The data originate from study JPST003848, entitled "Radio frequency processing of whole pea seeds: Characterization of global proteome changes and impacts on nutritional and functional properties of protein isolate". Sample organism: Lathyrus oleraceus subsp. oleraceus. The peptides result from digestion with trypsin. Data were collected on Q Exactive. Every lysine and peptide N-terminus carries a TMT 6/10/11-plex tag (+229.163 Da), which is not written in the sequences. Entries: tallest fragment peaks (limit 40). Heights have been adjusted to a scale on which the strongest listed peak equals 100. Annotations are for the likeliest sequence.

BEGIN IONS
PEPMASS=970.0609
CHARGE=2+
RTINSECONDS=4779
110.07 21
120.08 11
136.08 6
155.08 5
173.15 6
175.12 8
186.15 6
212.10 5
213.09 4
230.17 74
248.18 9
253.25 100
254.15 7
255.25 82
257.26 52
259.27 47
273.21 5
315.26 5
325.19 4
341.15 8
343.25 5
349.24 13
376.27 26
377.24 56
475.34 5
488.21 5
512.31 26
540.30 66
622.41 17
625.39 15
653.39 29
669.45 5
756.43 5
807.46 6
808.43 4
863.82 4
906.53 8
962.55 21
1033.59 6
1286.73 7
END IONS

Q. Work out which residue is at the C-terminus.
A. Lysine, symbol K.

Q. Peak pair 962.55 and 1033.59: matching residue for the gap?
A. Observed difference: 71.04. Matching residue: alanine (A). Residue mass: 71.04.

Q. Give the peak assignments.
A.
| m/z | ion |
|---|---|
| 376.27 | y1 |
| 475.34 | y2 |
| 622.41 | y3 |
| 962.55 | y6 |
| 1033.59 | y7 |
| 1286.73 | y10 |
| 377.24 | b1 |
| 540.30 | b2 |
| 653.39 | b3 |
| 807.46 | b5 |
| 906.53 | b6 |
| 349.24 | a1 |
| 512.31 | a2 |
| 625.39 | a3 |
| 155.08 | internal PG |
| 254.15 | internal PGV |
| 325.19 | internal PGVA |
| 341.15 | internal PQD |
| 488.21 | internal PQDF |
| 120.08 | imm. F |
| 136.08 | imm. Y |
| 230.17 | whole tag |

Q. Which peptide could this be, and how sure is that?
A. FYLPGVAPQDFVK - very strong

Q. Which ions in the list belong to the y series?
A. y1, y2, y3, y6, y7 and y10.

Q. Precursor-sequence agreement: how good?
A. The m/z should be 970.0583 in theory, so the error is +2.7 ppm.